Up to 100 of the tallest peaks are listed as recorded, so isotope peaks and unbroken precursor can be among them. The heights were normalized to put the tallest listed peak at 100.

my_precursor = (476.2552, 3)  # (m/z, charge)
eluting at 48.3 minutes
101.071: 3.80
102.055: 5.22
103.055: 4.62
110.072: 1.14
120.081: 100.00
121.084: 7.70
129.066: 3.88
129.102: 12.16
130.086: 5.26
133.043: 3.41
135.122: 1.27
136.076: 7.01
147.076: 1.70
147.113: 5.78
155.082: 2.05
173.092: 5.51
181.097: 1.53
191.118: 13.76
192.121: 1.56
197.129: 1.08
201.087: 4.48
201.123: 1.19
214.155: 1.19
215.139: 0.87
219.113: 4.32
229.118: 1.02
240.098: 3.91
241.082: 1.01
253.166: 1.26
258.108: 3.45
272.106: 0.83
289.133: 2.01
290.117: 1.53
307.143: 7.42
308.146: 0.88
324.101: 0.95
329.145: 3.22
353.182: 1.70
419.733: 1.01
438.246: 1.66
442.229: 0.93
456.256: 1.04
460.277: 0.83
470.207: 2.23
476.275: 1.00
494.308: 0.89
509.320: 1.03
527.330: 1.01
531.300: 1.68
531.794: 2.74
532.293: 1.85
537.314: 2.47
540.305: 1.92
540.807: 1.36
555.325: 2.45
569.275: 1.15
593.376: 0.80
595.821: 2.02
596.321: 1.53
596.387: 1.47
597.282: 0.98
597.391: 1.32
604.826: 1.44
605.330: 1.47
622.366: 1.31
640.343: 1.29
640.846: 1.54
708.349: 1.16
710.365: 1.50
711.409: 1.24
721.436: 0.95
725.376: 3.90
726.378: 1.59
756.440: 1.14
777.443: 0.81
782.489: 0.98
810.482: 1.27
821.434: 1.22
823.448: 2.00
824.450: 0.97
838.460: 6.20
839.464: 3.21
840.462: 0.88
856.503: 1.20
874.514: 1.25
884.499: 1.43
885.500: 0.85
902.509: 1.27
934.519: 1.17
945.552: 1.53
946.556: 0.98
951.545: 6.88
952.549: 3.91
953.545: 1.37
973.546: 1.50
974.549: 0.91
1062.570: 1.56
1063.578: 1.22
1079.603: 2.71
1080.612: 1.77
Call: FAEQLIRVYC[+57.0215]K (prob. 0.99)
Mods: carbamidomethylation on C10 | Elemental formula: C65H103N17O17S | Theoretical neutral mass: 1425.7439 Da | Matched intensity: 80% | Cleavages seen: 10 of 10 | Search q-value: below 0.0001 | Source protein: Deoxynucleoside triphosphate triphosphohydrolase SAMHD1 (Samhd1, Q60710) | Organism: Mus musculus | Measured neutral mass: 1425.744 Da | Residues the ladder does not order: none
Peak assignments:
101.07 immonium Q
102.06 immonium E
120.08 immonium F
121.08 immonium F isotope
129.10 y_1-H2O
130.09 y_1-NH3
133.04 immonium C(cam)
136.08 immonium Y
147.11 y_1
173.09 internal-AE-CO
191.12 a_2
192.12 a_2 isotope
201.09 internal-AE
219.11 b_2
240.10 internal-EQ-H2O
258.11 internal-EQ
289.13 y_2-H2O
290.12 y_2-NH3
307.14 y_2
308.15 y_2 isotope
324.10 internal-YC[+57.0215]
329.15 internal-AEQ
419.73 y_6²⁺
442.23 internal-AEQL
470.21 y_3
531.79 y_8-NH3²⁺
532.29 y_8-NH3²⁺ isotope
540.31 y_8²⁺
540.81 y_8²⁺ isotope
569.28 y_4
595.82 y_9-H2O²⁺
596.32 y_9-H2O²⁺ isotope
604.83 y_9²⁺
605.33 y_9²⁺ isotope
640.34 y_10²⁺
640.85 y_10²⁺ isotope
708.35 y_5-NH3
725.38 y_5
726.38 y_5 isotope
821.43 y_6-NH3
838.46 y_6
839.46 y_6 isotope
840.46 y_6 2nd isotope
934.52 y_7-NH3
951.55 y_7
952.55 y_7 isotope
953.55 y_7 2nd isotope
1062.57 y_8-NH3
1063.58 y_8-NH3 isotope
1079.60 y_8
1080.61 y_8 isotope

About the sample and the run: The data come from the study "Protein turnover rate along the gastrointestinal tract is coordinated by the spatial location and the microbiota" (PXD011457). The sample analysed here came from Mus musculus. The sample: fraction: SAX fraction pH 3. The protease here was trypsin. Fragmentation used: HCD.